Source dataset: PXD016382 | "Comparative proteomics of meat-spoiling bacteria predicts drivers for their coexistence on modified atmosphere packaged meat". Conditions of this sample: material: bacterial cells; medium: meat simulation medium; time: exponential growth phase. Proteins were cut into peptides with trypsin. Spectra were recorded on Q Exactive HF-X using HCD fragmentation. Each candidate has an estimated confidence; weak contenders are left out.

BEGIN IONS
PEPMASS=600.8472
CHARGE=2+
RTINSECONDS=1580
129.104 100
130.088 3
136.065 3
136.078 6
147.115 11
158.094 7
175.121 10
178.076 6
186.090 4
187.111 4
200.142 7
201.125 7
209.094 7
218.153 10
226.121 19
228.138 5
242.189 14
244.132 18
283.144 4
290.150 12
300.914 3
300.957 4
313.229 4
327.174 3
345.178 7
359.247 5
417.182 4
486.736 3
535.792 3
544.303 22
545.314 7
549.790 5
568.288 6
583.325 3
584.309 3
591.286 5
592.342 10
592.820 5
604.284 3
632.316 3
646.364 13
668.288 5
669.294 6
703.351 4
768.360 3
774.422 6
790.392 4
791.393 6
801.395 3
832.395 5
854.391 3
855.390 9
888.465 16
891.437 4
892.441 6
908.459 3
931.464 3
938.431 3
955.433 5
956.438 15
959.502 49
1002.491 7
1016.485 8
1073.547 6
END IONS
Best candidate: LKANQTGEALR
Posterior probability: 99%
Backbone bonds with an ion: 8 of 10
Observed mass: 1199.680 Da
What each peak is: 158.094: y1-NH3, 175.121: y1, 242.189: b2, 313.229: b3, 359.247: y3, 535.792: y10-NH3²⁺, 544.303: y10²⁺, 545.314: y5, 592.342: prec-NH3²⁺, 646.364: y6, 774.422: y7, 888.465: y8, 959.502: y9